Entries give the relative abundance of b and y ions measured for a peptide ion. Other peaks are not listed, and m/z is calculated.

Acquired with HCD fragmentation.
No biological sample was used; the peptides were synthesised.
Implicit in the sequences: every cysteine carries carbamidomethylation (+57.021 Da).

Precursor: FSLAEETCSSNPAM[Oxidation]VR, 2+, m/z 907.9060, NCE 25
[175.119, 1877] "y1+"
[235.108, 634] "b2+"
[274.187, 1930] "y2+"
[348.192, 1400] "b3+"
[419.229, 1698] "b4+"
[421.223, 1450] "y3+"
[492.260, 601] "y4+"
[548.271, 1416] "b5+"
[589.313, 10000] "y5+"
[677.314, 1234] "b6+"
[703.356, 2708] "y6+"
[734.314, 695] "y13++"
[778.362, 835] "b7+"
[790.388, 3108] "y7+"
[790.856, 1118] "y14++"
[877.420, 4458] "y8+"
[938.392, 611] "b8+"
[1037.450, 5005] "y9+"
[1138.498, 5073] "y10+"
[1226.499, 984] "b11+"
[1267.541, 3911] "y11+"
[1396.583, 3442] "y12+"

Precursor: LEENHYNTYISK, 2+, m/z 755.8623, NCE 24
[147.113, 1967] "y1+"
[234.145, 10000] "y2+"
[243.134, 2377] "b2+"
[347.229, 2905] "y3+"
[372.177, 712] "b3+"
[486.219, 623] "b4+"
[501.220, 380] "b8++"
[510.292, 1259] "y4+"
[513.256, 931] "y8++"
[570.278, 3213] "y9++"
[582.751, 696] "b9++"
[611.340, 1108] "y5+"
[623.278, 2468] "b5+"
[634.799, 7007] "y10++"
[639.293, 418] "b10++"
[682.810, 636] "b11++"
[699.320, 3191] "y11++"
[725.383, 2279] "y6+"
[786.342, 2122] "b6+"
[888.446, 4175] "y7+"
[900.385, 848] "b7+"
[1001.432, 1559] "b8+"
[1025.505, 2639] "y8+"
[1139.548, 1243] "y9+"
[1164.496, 3628] "b9+"
[1268.591, 1494] "y10+"
[1277.580, 6216] "b10+"
[1364.612, 1331] "b11+"
[1397.633, 107] "y11+"

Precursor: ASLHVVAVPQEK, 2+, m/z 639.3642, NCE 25
[147.113, 1001] "y1+"
[276.155, 554] "y2+"
[409.219, 4707] "b4+"
[501.267, 9019] "y4+"
[503.788, 9204] "y9++"
[508.288, 6641] "b5+"
[560.330, 1971] "y10++"
[600.335, 1843] "y5+"
[603.846, 452] "y11++"
[607.356, 2866] "b6+"
[671.372, 4231] "y6+"
[678.393, 2546] "b7+"
[770.441, 10000] "y7+"
[777.462, 5044] "b8+"
[869.509, 6206] "y8+"
[1006.568, 1179] "y9+"
[1131.616, 760] "b11+"

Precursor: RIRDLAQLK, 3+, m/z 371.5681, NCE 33
[147.113, 3716] "y1+"
[213.650, 567] "b3++"
[230.150, 165] "y4++"
[260.197, 972] "y2+"
[270.192, 1187] "b2+"
[271.164, 8291] "b4++"
[327.706, 2502] "b5++"
[363.224, 6001] "b6++"
[426.294, 152] "b3+"
[427.254, 10000] "b7++"
[459.293, 471] "y4+"
[483.796, 821] "b8++"
[541.320, 341] "b4+"
[572.377, 253] "y5+"
[654.405, 239] "b5+"
[725.442, 919] "b6+"
[853.500, 440] "b7+"

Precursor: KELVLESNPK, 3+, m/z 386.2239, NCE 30
[147.113, 2627] "y1+"
[244.166, 10000] "y2+"
[258.145, 4236] "b2+"
[344.187, 165] "y6++"
[358.208, 1293] "y3+"
[371.229, 4282] "b3+"
[445.241, 5576] "y4+"
[470.297, 7144] "b4+"
[574.283, 7783] "y5+"
[583.381, 1144] "b5+"
[687.367, 1710] "y6+"

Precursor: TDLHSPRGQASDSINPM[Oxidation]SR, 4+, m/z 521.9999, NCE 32
[175.119, 398] "y1+"
[217.082, 368] "b2+"
[253.623, 4133] "y4++"
[262.151, 565] "y2+"
[310.645, 651] "y5++"
[384.191, 80] "b11+++"
[409.186, 546] "y3+"
[451.544, 446] "b13+++"
[467.225, 1040] "b4+"
[496.749, 477] "b9++"
[506.239, 7300] "y4+"
[532.268, 828] "b10++"
[554.257, 840] "b5+"
[575.784, 880] "b11++"
[620.282, 3843] "y5+"
[633.297, 5674] "b12++"
[676.813, 10000] "b13++"
[733.355, 815] "b14++"
[733.366, 815] "y6+"
[790.377, 457] "b15++"
[1265.587, 216] "b12+"
[1352.619, 237] "b13+"

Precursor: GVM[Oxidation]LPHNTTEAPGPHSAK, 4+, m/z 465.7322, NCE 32
[147.113, 1946] "y1+"
[157.097, 2771] "b2+"
[218.150, 304] "y2+"
[270.150, 737] "y5++"
[298.661, 257] "y6++"
[304.133, 1639] "b3+"
[305.182, 983] "y3+"
[347.188, 8789] "y7++"
[382.706, 1530] "y8++"
[442.241, 660] "y4+"
[447.227, 461] "y9++"
[449.553, 395] "y13+++"
[481.904, 728] "y14+++"
[519.599, 469] "y15+++"
[539.294, 2150] "y5+"
[548.260, 580] "b16+++"
[568.611, 645] "y16+++"
[596.315, 2808] "y6+"
[605.297, 352] "y12++"
[673.826, 486] "y13++"
[693.368, 10000] "y7+"
[722.352, 1780] "y14++"
[764.405, 1177] "y8+"
[893.448, 680] "y9+"
[994.495, 446] "y10+"

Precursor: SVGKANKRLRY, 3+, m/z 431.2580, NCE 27
[187.108, 561] "b2+"
[425.256, 263] "y6++"
[460.775, 425] "y7++"
[524.822, 360] "y8++"
[553.333, 10000] "y9++"
[602.867, 165] "y10++"

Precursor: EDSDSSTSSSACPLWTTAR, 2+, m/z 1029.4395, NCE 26
[175.119, 772] "y1+"
[245.077, 106] "b2+"
[246.156, 834] "y2+"
[332.109, 224] "b3+"
[347.204, 1840] "y3+"
[447.136, 514] "b4+"
[448.251, 6465] "y4+"
[534.168, 835] "b5+"
[621.200, 700] "b6+"
[634.331, 3267] "y5+"
[722.247, 730] "b7+"
[747.415, 307] "y6+"
[806.375, 184] "y15++"
[809.280, 632] "b8+"
[844.468, 10000] "y7+"
[863.889, 66] "y16++"
[896.312, 497] "b9+"
[907.405, 387] "y17++"
[983.344, 489] "b10+"
[1004.498, 5488] "y8+"
[1054.381, 712] "b11+"
[1075.535, 2905] "y9+"
[1162.567, 3467] "y10+"
[1214.411, 1095] "b12+"
[1249.599, 3289] "y11+"
[1336.631, 3464] "y12+"
[1424.548, 439] "b14+"
[1437.679, 1406] "y13+"
[1524.711, 852] "y14+"
[1610.628, 309] "b15+"

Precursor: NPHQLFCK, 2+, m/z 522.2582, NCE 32
[147.113, 1445] "y1+"
[212.103, 267] "b2+"
[307.143, 1794] "y2+"
[349.162, 266] "b3+"
[416.710, 10000] "y6++"
[454.212, 800] "y3+"
[465.237, 1520] "y7++"
[477.220, 179] "b4+"
[567.296, 1242] "y4+"
[590.305, 125] "b5+"
[695.354, 1969] "y5+"
[737.373, 234] "b6+"
[832.413, 1272] "y6+"
[897.404, 70] "b7+"

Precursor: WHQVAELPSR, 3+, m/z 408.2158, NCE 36
[175.119, 5225] "y1+"
[180.106, 2272] "y3++"
[262.151, 2864] "y2+"
[324.146, 6206] "b2+"
[359.204, 10000] "y3+"
[452.204, 4792] "b3+"
[472.288, 1836] "y4+"
[551.273, 1036] "b4+"
[601.330, 1105] "y5+"
[622.310, 920] "b5+"
[672.367, 284] "y6+"
[751.352, 668] "b6+"

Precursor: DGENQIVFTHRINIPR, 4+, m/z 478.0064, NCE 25
[173.056, 2445] "b2+"
[175.119, 120] "y1+"
[193.132, 15] "y3++"
[272.172, 200] "y2+"
[302.098, 1410] "b3+"
[302.519, 160] "y7+++"
[336.202, 338] "y8+++"
[384.746, 281] "y6++"
[385.224, 2499] "y9+++"
[416.141, 499] "b4+"
[418.247, 3557] "y10+++"
[453.275, 1818] "y7++"
[455.942, 3013] "y11+++"
[498.628, 1064] "y12+++"
[499.299, 509] "y4+"
[503.799, 3289] "y8++"
[536.642, 6328] "y13+++"
[544.200, 2056] "b5+"
[577.333, 10000] "y9++"
[579.657, 1949] "y14+++"
[598.664, 1234] "y15+++"
[612.383, 59] "y5+"
[626.867, 5996] "y10++"
[657.284, 955] "b6+"
[683.409, 1687] "y11++"
[747.439, 234] "y12++"
[756.352, 186] "b7+"
[804.460, 53] "y13++"

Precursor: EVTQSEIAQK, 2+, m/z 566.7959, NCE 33
[147.113, 1805] "y1+"
[229.118, 2432] "b2+"
[275.171, 1764] "y2+"
[330.166, 1115] "b3+"
[346.208, 4939] "y3+"
[402.217, 301] "y7++"
[452.740, 611] "y8++"
[458.225, 317] "b4+"
[459.293, 2678] "y4+"
[545.257, 93] "b5+"
[588.335, 1965] "y5+"
[674.299, 66] "b6+"
[675.367, 10000] "y6+"
[803.426, 2220] "y7+"
[904.473, 6470] "y8+"
[1003.542, 140] "y9+"

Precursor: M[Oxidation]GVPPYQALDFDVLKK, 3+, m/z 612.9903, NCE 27
[147.113, 199] "y1+"
[205.064, 1065] "b2+"
[275.208, 152] "y2+"
[304.133, 2676] "b3+"
[375.231, 79] "y6++"
[388.292, 81] "y3+"
[401.185, 104] "b4+"
[432.745, 51] "y7++"
[487.360, 123] "y4+"
[489.287, 143] "y8++"
[498.238, 238] "b5+"
[524.805, 104] "y9++"
[588.835, 50] "y10++"
[602.387, 70] "y5+"
[661.301, 183] "b6+"
[670.366, 83] "y11++"
[718.893, 299] "y12++"
[749.456, 186] "y6+"
[767.419, 10000] "y13++"
[789.360, 97] "b7+"
[816.953, 155] "y14++"
[845.464, 100] "y15++"
[860.397, 145] "b8+"
[864.483, 412] "y7+"
[973.481, 16] "b9+"
[977.567, 232] "y8+"
[1048.604, 336] "y9+"
[1088.508, 20] "b10+"
[1176.662, 37] "y10+"
[1339.726, 28] "y11+"
[1436.778, 38] "y12+"